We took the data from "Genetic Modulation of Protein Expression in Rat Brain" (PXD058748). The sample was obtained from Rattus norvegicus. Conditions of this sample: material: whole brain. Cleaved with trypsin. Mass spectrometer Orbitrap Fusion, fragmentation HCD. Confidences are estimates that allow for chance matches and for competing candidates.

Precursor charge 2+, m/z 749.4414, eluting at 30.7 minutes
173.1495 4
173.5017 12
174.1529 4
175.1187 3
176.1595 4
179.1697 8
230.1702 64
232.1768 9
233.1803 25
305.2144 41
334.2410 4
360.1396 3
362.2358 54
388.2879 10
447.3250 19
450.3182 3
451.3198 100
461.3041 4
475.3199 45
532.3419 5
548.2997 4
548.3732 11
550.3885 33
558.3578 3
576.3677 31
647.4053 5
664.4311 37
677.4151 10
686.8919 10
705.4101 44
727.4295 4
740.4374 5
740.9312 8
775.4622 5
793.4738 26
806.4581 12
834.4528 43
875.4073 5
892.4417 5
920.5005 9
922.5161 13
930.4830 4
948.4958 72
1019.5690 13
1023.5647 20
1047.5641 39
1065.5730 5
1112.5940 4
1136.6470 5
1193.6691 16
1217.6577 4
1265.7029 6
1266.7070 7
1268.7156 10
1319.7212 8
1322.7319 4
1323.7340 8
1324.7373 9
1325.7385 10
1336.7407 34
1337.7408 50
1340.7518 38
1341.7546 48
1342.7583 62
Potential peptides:
1) (+304.21)-GLTEENVK(+304.21), confident, 99%
Modifications: a TMTpro tag on the N-terminus and a TMTpro tag on K8
Molecular formula: C53[13C]14H114N12[15N]4O21
Error: -0.9 ppm
Cleavages seen: 7 of 7
Neutral mass: 1496.868 Da
Fragment assignments:
| m/z | ion |
|---|---|
| 305.2144 | whole tag |
| 334.2410 | a1 |
| 360.1396 | internal-TEE |
| 362.2358 | b1 |
| 447.3250 | a2 |
| 451.3198 | y1 |
| 475.3199 | b2 |
| 548.3732 | a3 |
| 550.3885 | y2 |
| 558.3578 | b3-H2O |
| 576.3677 | b3 |
| 647.4053 | y3-NH3 |
| 664.4311 | y3 |
| 677.4151 | a4 |
| 705.4101 | b4 |
| 740.4374 | precursor-H2O++ |
| 740.9312 | precursor-NH3++ |
| 775.4622 | y4-H2O |
| 793.4738 | y4 |
| 806.4581 | a5 |
| 834.4528 | b5 |
| 920.5005 | a6 |
| 922.5161 | y5 |
| 930.4830 | b6-H2O |
| 948.4958 | b6 |
| 1019.5690 | a7 |
| 1023.5647 | y6 |
| 1047.5641 | b7 |
| 1136.6470 | y7 |